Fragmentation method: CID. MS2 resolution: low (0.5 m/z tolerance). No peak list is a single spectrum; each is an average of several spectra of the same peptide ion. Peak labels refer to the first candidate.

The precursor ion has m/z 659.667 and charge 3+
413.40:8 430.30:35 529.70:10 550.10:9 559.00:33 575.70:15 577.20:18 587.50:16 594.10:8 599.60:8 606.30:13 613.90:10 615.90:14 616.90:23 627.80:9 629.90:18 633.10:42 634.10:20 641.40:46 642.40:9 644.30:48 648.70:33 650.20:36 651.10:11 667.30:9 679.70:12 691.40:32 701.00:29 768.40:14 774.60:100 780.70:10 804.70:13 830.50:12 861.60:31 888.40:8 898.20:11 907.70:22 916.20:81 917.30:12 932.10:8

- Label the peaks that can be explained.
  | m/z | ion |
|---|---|
| 430.30 | y4 |
| 577.20 | y5 |
| 691.40 | y6 |
| 804.70 | y7 |
| 861.60 | y8 |
| 559.00 | b9^2+ |
| 587.50 | b10^2+ |
| 644.30 | b11^2+ |
| 701.00 | b12^2+ |
| 774.60 | b13^2+ |
| 916.20 | b16^2+ |
| 768.40 | b6-NH3 |

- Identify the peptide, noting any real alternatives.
    QDHQEFIFAGLNFPSVK 99%

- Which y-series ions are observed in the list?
  y4, y5, y6, y7 and y8.

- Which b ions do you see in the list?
  b9, b10, b11, b12, b13 and b16.